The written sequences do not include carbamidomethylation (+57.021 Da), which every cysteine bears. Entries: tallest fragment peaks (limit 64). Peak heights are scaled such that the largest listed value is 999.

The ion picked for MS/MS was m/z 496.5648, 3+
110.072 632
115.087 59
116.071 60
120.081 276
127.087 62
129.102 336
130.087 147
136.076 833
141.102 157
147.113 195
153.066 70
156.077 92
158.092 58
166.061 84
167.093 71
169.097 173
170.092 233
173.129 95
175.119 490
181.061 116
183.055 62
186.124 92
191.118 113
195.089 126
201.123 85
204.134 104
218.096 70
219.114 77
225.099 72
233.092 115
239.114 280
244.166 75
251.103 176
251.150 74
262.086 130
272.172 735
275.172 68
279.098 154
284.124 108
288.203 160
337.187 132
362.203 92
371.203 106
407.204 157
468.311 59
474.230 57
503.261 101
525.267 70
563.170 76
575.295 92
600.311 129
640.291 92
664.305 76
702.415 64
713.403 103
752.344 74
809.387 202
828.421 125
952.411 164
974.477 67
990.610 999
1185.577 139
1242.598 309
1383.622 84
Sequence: NMGPNGPRPYNDR 98%
Modified residues: none; Formula: C61H94N22O20S; Precursor mass error: -0.7 ppm; Share of listed intensity explained: 19%; Bonds covered: 5 of 12; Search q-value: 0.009; Protein: E3 ubiquitin-protein ligase RBBP6 isoform X1 (LOC118264017, A0A9R0EGB7); Location: 496-508; Organism: Spodoptera frugiperda; Measured neutral mass: 1486.673 Da; Order not fixed by the main ion series: N1-M2, P4-N5, G6-R8, P9-D12
Fragment assignments:
110.072 632 ?
115.087 59 ?
116.071 60 ?
120.081 276 ?
127.087 62 ?
129.102 336 ?
130.087 147 ?
136.076 833 Y immonium
141.102 157 ?
147.113 195 ?
153.066 70 ?
156.077 92 ?
158.092 58 y(1)-NH3
166.061 84 ?
167.093 71 ?
169.097 173 ?
170.092 233 ?
173.129 95 ?
175.119 490 y(1)
181.061 116 ?
183.055 62 ?
186.124 92 ?
191.118 113 ?
195.089 126 ?
201.123 85 ?
204.134 104 ?
218.096 70 a(2)
219.114 77 ?
225.099 72 ?
233.092 115 ?
239.114 280 ?
244.166 75 ?
251.103 176 ?
251.150 74 ?
262.086 130 ?
272.172 735 ?
275.172 68 ?
279.098 154 ?
284.124 108 ?
288.203 160 ?
337.187 132 ?
362.203 92 ?
371.203 106 ?
407.204 157 ?
468.311 59 ?
474.230 57 ?
503.261 101 ?
525.267 70 ?
563.170 76 ?
575.295 92 ?
600.311 129 ?
640.291 92 ?
664.305 76 y(5)
702.415 64 ?
713.403 103 ?
752.344 74 ?
809.387 202 ?
828.421 125 ?
952.411 164 ?
974.477 67 y(8)
990.610 999 ?
1185.577 139 y(10)
1242.598 309 y(11)
1383.622 84 ?

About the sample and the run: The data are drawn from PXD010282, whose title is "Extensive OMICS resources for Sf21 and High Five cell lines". Species in the dataset: Spodoptera frugiperda and Trichoplusia ni. Sample conditions: strain: Sf21; material: cells; extract: tryptic peptides, high pH reversed-phase prefractionated; method: MaxQuant Andromeda peak list, HCD FTMS. Proteins were subjected to digestion with trypsin. These are deconvoluted peaks, so an ion of higher charge, the precursor included, can appear at its 1+ m/z.